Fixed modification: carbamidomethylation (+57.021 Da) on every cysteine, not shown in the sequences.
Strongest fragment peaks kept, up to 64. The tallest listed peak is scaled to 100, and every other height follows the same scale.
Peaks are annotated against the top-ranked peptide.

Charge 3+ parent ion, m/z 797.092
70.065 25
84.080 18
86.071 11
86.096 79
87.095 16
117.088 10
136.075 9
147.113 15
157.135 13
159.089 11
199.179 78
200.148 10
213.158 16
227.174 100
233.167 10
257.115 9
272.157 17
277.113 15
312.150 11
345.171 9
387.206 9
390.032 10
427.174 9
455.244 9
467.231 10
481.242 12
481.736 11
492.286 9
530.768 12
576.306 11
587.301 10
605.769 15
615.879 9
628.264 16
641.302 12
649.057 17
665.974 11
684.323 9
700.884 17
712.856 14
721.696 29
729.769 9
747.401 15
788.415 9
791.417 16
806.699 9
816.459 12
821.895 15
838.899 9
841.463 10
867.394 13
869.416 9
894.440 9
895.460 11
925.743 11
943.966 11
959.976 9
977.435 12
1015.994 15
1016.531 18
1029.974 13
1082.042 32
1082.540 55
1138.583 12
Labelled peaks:
  147.113 y1 +K
  816.459 y7
  1016.531 y19^2
  1082.042 y20^2 +M
  721.696 y20^3
  1138.583 y21^2 +I
  227.174 b2 +LI
  576.306 b11^2
  1015.994 b19^2
  199.179 a2
  791.417 prec-NH3^3
  272.157 SLA internal
  70.065 imm(P)
  84.080 imm(K-NH3)
  86.096 imm(L/I)
  1082.540 y20^2+i
Suggested sequence: LIMGSVSNHVISLAECPVTIVK with a sodium ion in place of a proton (+21.982 Da) (unlocalised)
Probability correct: 0.40

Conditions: The material is from Morus alba. Digestion protease: trypsin. Data were collected with CID fragmentation on 6550 iFunnel Q-TOF LC/MS.